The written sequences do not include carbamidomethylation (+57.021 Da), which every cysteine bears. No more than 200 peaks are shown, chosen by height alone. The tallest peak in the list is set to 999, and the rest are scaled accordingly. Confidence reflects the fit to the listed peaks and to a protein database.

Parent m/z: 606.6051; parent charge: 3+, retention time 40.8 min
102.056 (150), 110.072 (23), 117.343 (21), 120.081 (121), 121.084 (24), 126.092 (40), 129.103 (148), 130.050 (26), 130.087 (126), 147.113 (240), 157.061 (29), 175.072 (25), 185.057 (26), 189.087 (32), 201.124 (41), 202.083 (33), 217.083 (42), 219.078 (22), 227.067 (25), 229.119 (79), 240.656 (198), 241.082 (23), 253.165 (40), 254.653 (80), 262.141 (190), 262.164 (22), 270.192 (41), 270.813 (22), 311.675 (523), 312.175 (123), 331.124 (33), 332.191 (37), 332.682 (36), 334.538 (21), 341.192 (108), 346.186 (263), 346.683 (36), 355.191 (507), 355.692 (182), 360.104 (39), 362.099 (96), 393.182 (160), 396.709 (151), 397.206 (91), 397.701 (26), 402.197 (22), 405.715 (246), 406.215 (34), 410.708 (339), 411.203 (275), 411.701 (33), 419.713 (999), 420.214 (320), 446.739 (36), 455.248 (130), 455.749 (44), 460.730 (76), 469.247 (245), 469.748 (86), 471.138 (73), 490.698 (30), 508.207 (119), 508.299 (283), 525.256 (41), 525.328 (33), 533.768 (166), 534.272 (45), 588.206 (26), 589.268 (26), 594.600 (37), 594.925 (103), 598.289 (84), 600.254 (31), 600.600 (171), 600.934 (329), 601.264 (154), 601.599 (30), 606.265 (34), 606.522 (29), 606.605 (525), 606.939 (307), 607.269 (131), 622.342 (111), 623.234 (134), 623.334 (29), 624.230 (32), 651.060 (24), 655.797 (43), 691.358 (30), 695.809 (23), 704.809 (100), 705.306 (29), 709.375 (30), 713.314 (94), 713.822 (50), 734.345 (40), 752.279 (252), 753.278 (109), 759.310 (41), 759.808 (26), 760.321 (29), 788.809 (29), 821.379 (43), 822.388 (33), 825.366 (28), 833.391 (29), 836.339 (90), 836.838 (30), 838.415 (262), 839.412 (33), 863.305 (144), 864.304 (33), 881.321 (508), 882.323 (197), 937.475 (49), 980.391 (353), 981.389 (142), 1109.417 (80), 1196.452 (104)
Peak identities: y1+ +K 147.113; y2+ +D 262.141; y3+ +M 393.182; y4+ +D 508.207; y5+ +D 623.234; y6+ +E 752.279; y7+ +E 881.321; y8+ +V 980.391; y8++ 490.698; y10+ +SE 1196.452; b2+ +IR 270.192; b4+ +TH 508.299; b4++ 254.653; b5+ +N 622.342; b5++ 311.675; b6+ +S 709.375; b6++ 355.191; b7+ +E 838.415; b7++ 419.713; b8+ +V 937.475; b8++ 469.247; b9++ +E 533.768; b10++ +E 598.289; b11++ +D 655.797; b12++ +D 713.314; y1-H2O+ 129.103; y1-NH3+ 130.087; y7-H2O+ 863.305; b2-NH3+ 253.165; b6-H2O+ 691.358; b6-H2O++ 346.186; b7-H2O++ 410.708; b7-NH3++ 411.203; b8-NH3++ 460.730; b9-NH3++ 525.256; b12-NH3++ 704.809; parent-H2O+++ 600.600; parent-NH3+++ 600.934; parent+++ 606.605; internal SE-CO 189.087; internal EV-CO 201.124; internal NS 202.083; internal SE 217.083; internal EV 229.119; internal NSE 331.124; internal EDD 360.104; internal DDM 362.099; imm. E 102.056; imm. H 110.072; b5++ 13C 312.175; b6++ 13C 355.692; b7-NH3++ 13C 411.701; b7++ 13C 420.214; b8++ 13C 469.748; b9++ 13C 534.272; parent-NH3+++ 13C 601.264; parent-NH3+++ 13C2 601.599; parent+++ 13C 606.939; parent+++ 13C2 607.269; b12-NH3++ 13C 705.306; b12++ 13C 713.822; y6+ 13C 753.278; b7+ 13C 839.412; y7-H2O+ 13C 864.304; y7+ 13C 882.323; y8+ 13C 981.389
Possible peptides:
#1 IRTHNSEVEEDDMDK: confident
Molecular formula: C72H116N22O31S; Theoretical neutral mass: 1816.7898 Da; Neutral mass: 1816.793 Da

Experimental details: The sample was prepared from Homo sapiens. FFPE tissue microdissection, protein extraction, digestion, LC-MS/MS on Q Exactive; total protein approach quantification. The sample: material: colorectal tissue, microdissected cells (FFPE); clinical group: adenoma. Digestion enzyme: trypsin. Fragmented using HCD.